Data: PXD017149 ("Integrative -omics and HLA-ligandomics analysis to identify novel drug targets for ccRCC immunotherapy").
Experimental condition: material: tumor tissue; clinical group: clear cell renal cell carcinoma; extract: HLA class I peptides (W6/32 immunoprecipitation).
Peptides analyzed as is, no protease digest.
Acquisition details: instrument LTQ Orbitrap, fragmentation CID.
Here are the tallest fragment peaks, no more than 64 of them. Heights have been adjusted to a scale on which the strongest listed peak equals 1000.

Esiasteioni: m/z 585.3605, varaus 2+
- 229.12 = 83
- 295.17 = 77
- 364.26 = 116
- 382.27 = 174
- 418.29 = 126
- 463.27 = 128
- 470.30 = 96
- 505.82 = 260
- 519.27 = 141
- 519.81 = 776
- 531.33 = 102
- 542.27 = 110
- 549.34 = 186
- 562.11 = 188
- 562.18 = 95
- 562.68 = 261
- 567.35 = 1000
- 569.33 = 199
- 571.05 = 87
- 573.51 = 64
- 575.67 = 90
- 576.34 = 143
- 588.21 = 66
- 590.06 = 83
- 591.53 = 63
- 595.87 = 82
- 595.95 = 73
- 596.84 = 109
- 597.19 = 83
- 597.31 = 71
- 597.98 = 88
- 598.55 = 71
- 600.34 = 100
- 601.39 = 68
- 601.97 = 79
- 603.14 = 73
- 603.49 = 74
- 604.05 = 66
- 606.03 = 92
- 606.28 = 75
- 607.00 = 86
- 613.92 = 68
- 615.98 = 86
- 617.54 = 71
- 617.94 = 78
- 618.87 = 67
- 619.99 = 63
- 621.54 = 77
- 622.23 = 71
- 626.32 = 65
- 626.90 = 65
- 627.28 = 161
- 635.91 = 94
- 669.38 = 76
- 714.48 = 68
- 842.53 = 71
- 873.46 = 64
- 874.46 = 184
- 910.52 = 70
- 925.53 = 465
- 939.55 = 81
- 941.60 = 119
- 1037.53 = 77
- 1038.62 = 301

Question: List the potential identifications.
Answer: VEVQLKDLIL
Probability: 0.99
Competing matches: nothing close

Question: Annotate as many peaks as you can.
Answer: 229.12 = b(2)+, 463.27 = b(8)++, 470.30 = internal-LKDL, 519.81 = b(9)++, 569.33 = b(5)+, 601.39 = y(5)+, 714.48 = y(6)+, 842.53 = y(7)+, 925.53 = b(8)+, 941.60 = y(8)+, 1038.62 = b(9)+

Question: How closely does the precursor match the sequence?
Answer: The theoretical m/z is 585.3606, which gives an error of -0.2 ppm.

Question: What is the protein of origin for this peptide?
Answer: Pre-mRNA-processing-splicing factor 8 (PRPF8, Q6P2Q9), residues 1979 to 1988.